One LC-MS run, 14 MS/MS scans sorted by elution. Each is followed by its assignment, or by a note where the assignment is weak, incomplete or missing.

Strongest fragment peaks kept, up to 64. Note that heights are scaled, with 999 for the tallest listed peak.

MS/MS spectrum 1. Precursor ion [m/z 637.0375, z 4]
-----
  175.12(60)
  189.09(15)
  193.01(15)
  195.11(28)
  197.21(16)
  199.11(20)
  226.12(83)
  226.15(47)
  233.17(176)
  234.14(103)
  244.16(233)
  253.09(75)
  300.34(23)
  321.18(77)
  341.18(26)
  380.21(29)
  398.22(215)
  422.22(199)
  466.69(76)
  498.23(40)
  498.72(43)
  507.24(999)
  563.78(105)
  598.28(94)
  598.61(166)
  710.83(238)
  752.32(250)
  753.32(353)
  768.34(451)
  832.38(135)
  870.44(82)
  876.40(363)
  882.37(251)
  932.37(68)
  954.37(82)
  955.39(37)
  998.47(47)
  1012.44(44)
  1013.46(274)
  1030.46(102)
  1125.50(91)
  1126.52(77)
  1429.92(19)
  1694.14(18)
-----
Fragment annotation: 234.14: y2, 321.18: y3, 422.22: y4, 753.32: y7, 882.37: y8, 1125.50: y10, 598.61: y16^3, 752.32: b6, 954.37: b8, 710.83: b12^2, 768.34: b13^2, 832.38: b14^2, 598.28: b15^3, 189.09: int(TS)
Suggested sequence: YSRETDSDRNPVDKEDTDTSSK
Estimated probability: 0.90
Formula: C101H161N31O46 | Measured neutral mass: 2544.121 Da
Apparently also in the isolation window: FIHDQTSSNPK, charge 2, m/z 637.31; its peaks: 244.16: y2, 398.22: b3, 876.40: y8, 1013.46: y9, 1030.46: b9

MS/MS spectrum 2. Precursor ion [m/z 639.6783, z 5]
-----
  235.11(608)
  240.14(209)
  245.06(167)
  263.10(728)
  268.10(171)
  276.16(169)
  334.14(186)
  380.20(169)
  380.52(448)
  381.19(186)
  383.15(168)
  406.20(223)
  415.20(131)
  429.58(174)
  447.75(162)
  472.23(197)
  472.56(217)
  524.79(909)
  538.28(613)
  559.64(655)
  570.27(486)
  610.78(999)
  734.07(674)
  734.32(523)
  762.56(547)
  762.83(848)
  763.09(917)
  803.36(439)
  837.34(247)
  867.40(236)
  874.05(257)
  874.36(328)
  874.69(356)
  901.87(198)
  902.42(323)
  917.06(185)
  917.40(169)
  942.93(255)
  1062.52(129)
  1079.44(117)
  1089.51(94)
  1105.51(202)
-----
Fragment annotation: 276.16: y2, 263.10: b2, 334.14: b3, 837.34: b15^2, 901.87: b16^2, 235.11: a2
Suggested sequence: FDALKDDDSGDHDQNEENSTQKDGEKEK
Estimated probability: 0.60
Measured neutral mass: 3193.355 Da

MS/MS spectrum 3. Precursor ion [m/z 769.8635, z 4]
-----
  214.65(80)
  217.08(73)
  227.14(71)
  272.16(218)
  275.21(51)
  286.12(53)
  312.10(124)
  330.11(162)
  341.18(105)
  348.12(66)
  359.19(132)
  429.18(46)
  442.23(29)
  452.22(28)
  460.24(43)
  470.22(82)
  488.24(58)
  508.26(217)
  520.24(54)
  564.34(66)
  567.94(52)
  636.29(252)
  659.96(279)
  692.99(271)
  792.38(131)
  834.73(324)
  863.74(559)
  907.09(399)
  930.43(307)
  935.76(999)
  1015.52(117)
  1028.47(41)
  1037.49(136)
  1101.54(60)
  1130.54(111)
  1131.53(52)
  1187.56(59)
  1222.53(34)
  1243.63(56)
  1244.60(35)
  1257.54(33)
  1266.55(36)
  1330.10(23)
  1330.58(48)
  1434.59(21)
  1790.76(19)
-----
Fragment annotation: 275.21: y2, 564.34: y5, 1015.52: y9, 508.26: y9^2, 1130.54: y10, 1243.63: y11, 1037.49: y19^2, 1101.54: y20^2, 1187.56: y22^2, 834.73: y24^3, 863.74: y25^3, 935.76: y27^3, 272.16: b3, 359.19: b4, 488.24: b5, 1028.47: y19-H2O^2, 341.18: b4-H2O, 470.22: b5-H2O, 460.24: a5, 217.08: int(SE)
Suggested sequence: TGLSESGAGDKSQDDSGLQLDHGQESTTKK
Estimated probability: 0.90
Formula: C123H202N38O54 | Measured neutral mass: 3075.425 Da

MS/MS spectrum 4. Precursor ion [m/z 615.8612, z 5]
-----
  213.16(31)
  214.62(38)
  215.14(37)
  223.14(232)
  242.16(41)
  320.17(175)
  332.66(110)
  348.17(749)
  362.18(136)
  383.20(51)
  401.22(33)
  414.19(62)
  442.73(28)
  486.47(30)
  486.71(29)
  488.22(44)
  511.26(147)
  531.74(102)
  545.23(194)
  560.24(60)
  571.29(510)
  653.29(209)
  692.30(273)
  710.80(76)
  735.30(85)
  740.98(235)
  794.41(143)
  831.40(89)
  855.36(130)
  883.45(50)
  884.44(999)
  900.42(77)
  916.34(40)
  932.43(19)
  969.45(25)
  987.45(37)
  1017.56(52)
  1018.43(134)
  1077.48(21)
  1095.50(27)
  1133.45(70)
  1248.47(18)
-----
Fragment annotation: 223.14: y3^2, 362.18: y5^2, 488.22: y7^2, 531.74: y8^2, 653.29: y10^2, 710.80: y11^2, 740.98: y17^3, 545.23: b5, 692.30: b6, 855.36: b7, 1018.43: b8, 1133.45: b9, 1248.47: b10
Suggested sequence: GSREDFYYDDRNHDGWSHDYDNRR
Estimated probability: 0.99
Formula: C130H175N43O46 | Measured neutral mass: 3074.270 Da

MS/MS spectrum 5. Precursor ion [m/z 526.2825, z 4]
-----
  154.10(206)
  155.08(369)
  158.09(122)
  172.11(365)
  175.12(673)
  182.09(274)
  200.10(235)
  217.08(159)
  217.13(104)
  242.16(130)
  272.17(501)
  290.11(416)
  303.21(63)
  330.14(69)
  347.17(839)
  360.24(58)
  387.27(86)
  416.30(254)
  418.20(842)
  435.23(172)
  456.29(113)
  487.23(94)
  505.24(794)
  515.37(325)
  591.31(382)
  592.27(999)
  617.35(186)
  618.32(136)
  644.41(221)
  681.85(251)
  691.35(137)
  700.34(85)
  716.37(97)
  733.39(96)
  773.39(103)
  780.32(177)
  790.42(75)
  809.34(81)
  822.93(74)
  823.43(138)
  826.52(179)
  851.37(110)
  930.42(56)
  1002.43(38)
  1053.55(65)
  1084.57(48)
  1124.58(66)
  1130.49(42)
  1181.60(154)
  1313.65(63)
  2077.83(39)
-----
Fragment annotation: 303.21: y2, 416.30: y3, 515.37: y4, 644.41: y5, 773.39: y13^2, 822.93: y14^2, 217.08: b2, 823.43: y14^2 isotope
Suggested sequence: TDIKVVDRDSEEAEVIRK
Estimated probability: 0.90
Formula: C88H152N26O33 | Measured neutral mass: 2101.101 Da

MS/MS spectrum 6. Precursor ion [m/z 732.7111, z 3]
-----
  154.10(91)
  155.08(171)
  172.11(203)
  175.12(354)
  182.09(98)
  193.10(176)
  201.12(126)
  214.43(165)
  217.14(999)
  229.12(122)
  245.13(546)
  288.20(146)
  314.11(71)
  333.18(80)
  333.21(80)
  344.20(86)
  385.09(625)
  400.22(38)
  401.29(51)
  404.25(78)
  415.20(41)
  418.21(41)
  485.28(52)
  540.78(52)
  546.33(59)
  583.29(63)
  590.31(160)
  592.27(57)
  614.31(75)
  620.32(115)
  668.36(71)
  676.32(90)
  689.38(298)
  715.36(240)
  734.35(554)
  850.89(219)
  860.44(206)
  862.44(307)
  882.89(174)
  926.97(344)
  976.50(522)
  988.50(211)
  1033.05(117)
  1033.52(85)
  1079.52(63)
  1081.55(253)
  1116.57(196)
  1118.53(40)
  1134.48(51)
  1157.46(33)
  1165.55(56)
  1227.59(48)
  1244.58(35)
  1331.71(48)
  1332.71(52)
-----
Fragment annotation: 404.25: y3, 620.32: y5, 1331.71: y11, 862.44: y14^2, 926.97: y15^2, 976.50: y16^2, 1033.05: y17^2, 245.13: b2, 344.20: b3, 217.14: a2, 1332.71: y11 isotope
Suggested sequence: MLVEYTQNQKEVLSEKEK
Estimated probability: 0.90
Formula: C95H158N24O33S | Measured neutral mass: 2195.111 Da

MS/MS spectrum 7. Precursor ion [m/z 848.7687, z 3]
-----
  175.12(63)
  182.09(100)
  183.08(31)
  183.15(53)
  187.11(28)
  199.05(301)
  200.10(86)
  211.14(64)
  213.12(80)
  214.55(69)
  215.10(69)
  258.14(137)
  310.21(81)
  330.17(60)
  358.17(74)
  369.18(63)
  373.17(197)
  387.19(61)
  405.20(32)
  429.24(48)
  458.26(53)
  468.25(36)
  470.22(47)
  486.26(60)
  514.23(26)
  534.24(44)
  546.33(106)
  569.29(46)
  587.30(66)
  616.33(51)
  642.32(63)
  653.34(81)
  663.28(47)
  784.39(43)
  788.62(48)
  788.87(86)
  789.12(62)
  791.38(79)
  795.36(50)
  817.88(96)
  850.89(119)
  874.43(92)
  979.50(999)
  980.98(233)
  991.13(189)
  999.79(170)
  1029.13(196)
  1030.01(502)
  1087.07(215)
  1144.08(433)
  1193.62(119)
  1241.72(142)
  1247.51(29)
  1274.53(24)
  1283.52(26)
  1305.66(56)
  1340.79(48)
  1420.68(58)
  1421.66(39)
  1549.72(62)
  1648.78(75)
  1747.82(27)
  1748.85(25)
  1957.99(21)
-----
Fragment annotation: 405.20: y3, 534.24: y4, 663.28: y5, 791.38: y6, 1305.66: y10, 1420.68: y11, 1549.72: y12, 1648.78: y13, 1747.82: y14, 874.43: y14^2, 1957.99: y16, 979.50: y16^2, 1030.01: y17^2, 1144.08: y19^2, 1193.62: y20^2, 258.14: b3, 373.17: b4, 486.26: b5, 587.30: b6, 387.19: y3-H2O, 468.25: b5-H2O, 569.29: b6-H2O, 458.26: a5, 183.15: int(PI-CO), 187.11: int(VD-CO), 211.14: int(PI), 215.10: int(VD), 310.21: int(PIV), 330.17: int(DLT)
Suggested sequence: SAVDLTPIVVEDKEEKKEEEEK
Estimated probability: 0.99
Formula: C109H182N26O43 | Measured neutral mass: 2543.284 Da

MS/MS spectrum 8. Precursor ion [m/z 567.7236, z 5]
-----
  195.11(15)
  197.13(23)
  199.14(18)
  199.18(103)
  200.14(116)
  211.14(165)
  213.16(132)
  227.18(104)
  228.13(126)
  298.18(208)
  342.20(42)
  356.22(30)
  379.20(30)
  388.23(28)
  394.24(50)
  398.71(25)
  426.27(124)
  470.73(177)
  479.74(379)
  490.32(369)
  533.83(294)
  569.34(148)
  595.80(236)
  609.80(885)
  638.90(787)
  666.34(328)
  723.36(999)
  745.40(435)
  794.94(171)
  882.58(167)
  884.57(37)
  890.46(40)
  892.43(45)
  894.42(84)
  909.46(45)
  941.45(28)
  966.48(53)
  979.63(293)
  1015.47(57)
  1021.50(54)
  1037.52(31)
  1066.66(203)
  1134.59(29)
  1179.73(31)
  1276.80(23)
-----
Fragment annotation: 882.58: y8, 979.63: y9, 490.32: y9^2, 1066.66: y10, 533.83: y10^2, 1276.80: y12, 638.90: y12^2, 426.27: y12^3, 379.20: b6^2, 479.74: b8^2, 609.80: b10^2, 666.34: b11^2, 723.36: b12^2, 470.73: b8-H2O^2, 195.11: int(PP), 200.14: int(AK), 211.14: int(LP), 228.13: int(LN), 298.18: int(PIS), 394.24: int(PPAK)
Suggested sequence: RRLDSENSPYLNLPISPPAKKPLTK
Estimated probability: 0.90
Formula: C127H212N36O37 | Measured neutral mass: 2833.582 Da

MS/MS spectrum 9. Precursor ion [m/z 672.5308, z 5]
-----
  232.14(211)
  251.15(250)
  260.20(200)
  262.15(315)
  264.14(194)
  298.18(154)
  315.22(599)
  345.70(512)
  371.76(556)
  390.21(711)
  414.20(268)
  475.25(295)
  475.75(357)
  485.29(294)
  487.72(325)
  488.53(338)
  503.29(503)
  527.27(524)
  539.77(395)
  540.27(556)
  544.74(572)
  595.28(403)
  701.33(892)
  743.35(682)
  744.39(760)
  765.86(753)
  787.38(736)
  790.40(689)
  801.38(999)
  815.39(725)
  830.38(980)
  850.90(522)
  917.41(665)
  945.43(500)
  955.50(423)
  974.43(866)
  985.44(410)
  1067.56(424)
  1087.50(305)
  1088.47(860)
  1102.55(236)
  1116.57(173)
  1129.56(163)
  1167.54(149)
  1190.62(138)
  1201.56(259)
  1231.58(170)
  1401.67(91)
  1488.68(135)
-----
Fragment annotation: 262.15: y2, 390.21: y3, 527.27: y4, 264.14: y4^2, 743.35: y6, 830.38: y7, 917.41: y8, 974.43: y9, 487.72: y9^2, 1088.47: y10, 544.74: y10^2, 1201.56: y11, 1401.67: y13, 701.33: y13^2, 765.86: y14^2, 815.39: y15^2, 1488.68: b15, 801.38: b16^2, 955.50: y18-H2O^2
Suggested sequence: AEEGKSPFRDAAGDGIKVESLLNGSSESHQSR
Estimated probability: 0.90
Formula: C139H224N44O53 | Measured neutral mass: 3357.618 Da

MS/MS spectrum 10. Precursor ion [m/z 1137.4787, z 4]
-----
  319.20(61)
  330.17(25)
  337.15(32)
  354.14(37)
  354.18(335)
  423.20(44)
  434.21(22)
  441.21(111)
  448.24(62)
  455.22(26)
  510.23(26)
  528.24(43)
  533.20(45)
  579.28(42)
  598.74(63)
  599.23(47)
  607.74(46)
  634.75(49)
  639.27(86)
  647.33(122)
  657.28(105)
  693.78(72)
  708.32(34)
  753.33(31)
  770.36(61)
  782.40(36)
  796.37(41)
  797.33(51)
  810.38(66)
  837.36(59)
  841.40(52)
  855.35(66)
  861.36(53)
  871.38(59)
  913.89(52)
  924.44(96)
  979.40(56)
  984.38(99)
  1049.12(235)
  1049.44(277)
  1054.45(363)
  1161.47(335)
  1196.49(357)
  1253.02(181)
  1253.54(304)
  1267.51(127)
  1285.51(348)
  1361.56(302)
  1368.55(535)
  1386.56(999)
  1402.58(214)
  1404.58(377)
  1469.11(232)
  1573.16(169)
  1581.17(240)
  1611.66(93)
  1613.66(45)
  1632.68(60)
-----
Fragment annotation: 319.20: y3, 448.24: y4, 579.28: y5, 708.32: y6, 837.36: y7, 1253.54: y10, 979.40: y16^2, 1196.49: y20^2, 1253.02: y21^2, 1404.58: y24^2, 1581.17: y27^2, 1054.45: y27^3, 533.20: b5, 855.35: b8, 984.38: b9, 607.74: b11^2, 1285.51: b12, 1386.56: b13, 693.78: b13^2, 1611.66: b15, 913.89: b17^2, 1049.44: y9-H2O, 598.74: b11-H2O^2, 599.23: b11-NH3^2, 1267.51: b12-H2O, 634.75: b12-NH3^2, 1368.55: b13-H2O, 797.33: b15-H2O^2, 861.36: b16-H2O^2, 330.17: int(SEL), 354.18: int(PQQ), 441.21: int(PQQS), 455.22: int(TPQQ), 528.24: int(PQQSS), 657.28: int(PQQSSE)
Suggested sequence: SMANEANHEETATPQQSSELASM(ox)EMNESSRWTEEEMETAK
Estimated probability: 0.65
Also possible: SMANEANHEETATPQQSSELASMEM(ox)NESSRWTEEEMETAK - 0.25
Measured neutral mass: 4545.886 Da

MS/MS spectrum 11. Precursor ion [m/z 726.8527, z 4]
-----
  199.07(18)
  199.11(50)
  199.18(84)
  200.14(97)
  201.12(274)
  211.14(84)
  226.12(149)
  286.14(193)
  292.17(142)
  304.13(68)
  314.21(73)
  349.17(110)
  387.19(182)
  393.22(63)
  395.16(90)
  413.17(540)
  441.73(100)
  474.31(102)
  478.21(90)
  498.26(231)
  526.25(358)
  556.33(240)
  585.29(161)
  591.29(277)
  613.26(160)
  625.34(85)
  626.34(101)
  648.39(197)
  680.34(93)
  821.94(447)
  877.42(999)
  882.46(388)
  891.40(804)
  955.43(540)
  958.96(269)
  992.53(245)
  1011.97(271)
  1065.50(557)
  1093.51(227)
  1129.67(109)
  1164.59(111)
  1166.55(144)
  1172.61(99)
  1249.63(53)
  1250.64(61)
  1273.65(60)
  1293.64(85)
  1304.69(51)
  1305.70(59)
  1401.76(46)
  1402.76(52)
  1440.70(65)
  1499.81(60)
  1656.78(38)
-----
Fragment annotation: 349.17: y3, 478.21: y4, 591.29: y5, 882.46: y7, 441.73: y7^2, 891.40: b14^2, 955.43: b15^2, 1011.97: b16^2, 1093.51: b17^2
Suggested sequence: (pyro)-QQERLEEREQDIEDQLYKLESDK
Estimated probability: 0.90
Formula: C122H194N34O48 | Measured neutral mass: 2903.382 Da

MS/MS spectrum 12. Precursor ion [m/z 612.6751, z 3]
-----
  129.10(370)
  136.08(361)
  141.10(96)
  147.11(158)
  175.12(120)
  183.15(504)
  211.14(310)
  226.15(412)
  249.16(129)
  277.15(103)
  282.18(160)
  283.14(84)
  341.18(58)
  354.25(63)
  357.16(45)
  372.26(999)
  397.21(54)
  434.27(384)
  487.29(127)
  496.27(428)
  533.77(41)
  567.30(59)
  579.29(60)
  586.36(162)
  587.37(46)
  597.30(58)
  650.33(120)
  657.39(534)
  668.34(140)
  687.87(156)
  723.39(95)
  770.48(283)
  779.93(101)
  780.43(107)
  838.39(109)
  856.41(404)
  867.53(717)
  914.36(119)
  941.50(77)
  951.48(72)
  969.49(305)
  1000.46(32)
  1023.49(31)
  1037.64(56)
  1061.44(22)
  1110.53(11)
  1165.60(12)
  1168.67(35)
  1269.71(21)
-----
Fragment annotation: 147.11: y1, 372.26: y3, 487.29: y4, 586.36: y5, 657.39: y6, 770.48: y7, 867.53: y8, 434.27: y8^2, 1037.64: y10, 1168.67: y11, 357.16: b4, 567.30: b6, 668.34: b7, 856.41: b9, 969.49: b10, 129.10: y1-H2O, 354.25: y3-H2O, 650.33: b7-H2O, 838.39: b9-H2O, 951.48: b10-H2O, 141.10: a2, 941.50: a10, 183.15: int(PL-CO), 211.14: int(PL), 226.15: int(PK), 282.18: int(PLA), 341.18: int(DPK), 496.27: int(PLAVD), 597.30: int(PMGPLT)
Suggested sequence: APMGPLTMGLPLAVDPKK
Estimated probability: 0.98
Formula: C83H142N20O22S2 | Measured neutral mass: 1835.003 Da

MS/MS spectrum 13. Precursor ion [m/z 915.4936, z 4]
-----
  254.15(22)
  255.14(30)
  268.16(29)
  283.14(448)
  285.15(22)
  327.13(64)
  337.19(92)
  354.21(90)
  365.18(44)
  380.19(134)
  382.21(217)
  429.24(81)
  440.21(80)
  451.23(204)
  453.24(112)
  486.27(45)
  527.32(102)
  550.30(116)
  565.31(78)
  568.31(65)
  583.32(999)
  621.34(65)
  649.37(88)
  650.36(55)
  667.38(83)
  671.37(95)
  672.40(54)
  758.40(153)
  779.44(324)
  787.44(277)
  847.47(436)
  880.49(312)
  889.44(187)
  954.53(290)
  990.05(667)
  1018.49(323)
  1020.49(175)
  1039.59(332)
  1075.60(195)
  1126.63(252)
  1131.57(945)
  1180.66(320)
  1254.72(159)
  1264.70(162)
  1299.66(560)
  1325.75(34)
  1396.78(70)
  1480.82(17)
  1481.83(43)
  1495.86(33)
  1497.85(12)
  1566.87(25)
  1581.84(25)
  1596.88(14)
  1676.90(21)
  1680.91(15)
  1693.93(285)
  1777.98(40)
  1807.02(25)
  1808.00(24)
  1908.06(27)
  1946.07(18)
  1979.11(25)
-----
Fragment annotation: 429.24: y4, 486.27: y5, 583.32: y6, 779.44: y8, 880.49: y9, 1126.63: y11, 1254.72: y12, 1596.88: y15, 1693.93: y16, 847.47: y16^2, 565.31: y16^3, 1807.02: y17, 1908.06: y18, 954.53: y18^2, 1979.11: y19, 990.05: y19^2, 1039.59: y20^2, 1180.66: y23^2, 787.44: y23^3, 1264.70: y25^2, 1018.49: b10, 1131.57: b11, 1299.66: b13, 1676.90: y16-NH3, 254.15: int(VPG), 268.16: int(GIP), 283.14: int(APN), 285.15: int(NAV), 327.13: int(PDN), 380.19: int(PAPN), 382.21: int(PNAV), 440.21: int(LPDN), 451.23: int(PAPNA), 453.24: int(PNAVA), 550.30: int(PAPNAV), 568.31: int(PDNIK)
Suggested sequence: LEMSGSKEVGIPAPNAVATLPDNIKFVTPVPGPQGK
Estimated probability: 0.90
Formula: C164H268N42O50S | Measured neutral mass: 3657.945 Da

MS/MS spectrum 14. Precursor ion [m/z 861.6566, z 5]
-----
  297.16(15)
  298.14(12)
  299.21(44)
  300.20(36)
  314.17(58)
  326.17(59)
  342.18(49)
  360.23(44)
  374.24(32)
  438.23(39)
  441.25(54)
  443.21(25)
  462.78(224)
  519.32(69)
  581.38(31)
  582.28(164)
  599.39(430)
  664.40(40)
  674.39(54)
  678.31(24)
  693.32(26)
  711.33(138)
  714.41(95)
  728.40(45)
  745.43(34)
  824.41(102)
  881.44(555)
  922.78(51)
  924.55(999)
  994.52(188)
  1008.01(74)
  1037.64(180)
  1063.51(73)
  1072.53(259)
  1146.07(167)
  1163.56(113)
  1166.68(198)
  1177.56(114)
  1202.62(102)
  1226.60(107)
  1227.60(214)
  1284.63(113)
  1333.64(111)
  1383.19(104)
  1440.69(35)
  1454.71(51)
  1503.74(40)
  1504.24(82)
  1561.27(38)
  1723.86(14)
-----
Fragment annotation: 374.24: y3, 599.39: y5, 300.20: y5^2, 714.41: y6, 924.55: y8, 462.78: y8^2, 1037.64: y9, 519.32: y9^2, 1166.68: y10, 360.23: b3, 1202.62: y21-NH3^2, 1504.24: b27-H2O^2, 1561.27: b28-NH3^2, 298.14: int(PEA), 314.17: int(IEA), 326.17: int(PID), 342.18: int(GGLN), 443.21: int(EIEA), 664.40: int(PIDPKL)
Suggested sequence: IFVGGLNPEATEEKIREYFGQFGEIEAIELPIDPKLNK
Estimated probability: 0.60
Measured neutral mass: 4303.247 Da

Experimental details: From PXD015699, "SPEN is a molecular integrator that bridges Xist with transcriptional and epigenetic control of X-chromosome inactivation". Species of origin: Mus musculus. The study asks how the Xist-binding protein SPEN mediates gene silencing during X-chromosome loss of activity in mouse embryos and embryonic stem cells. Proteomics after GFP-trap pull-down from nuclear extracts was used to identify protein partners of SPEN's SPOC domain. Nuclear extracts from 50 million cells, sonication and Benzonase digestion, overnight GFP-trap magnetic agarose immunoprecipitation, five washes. The peptides result from digestion with trypsin. Fragment spectra were generated by HCD and measured on Q Exactive HF-X.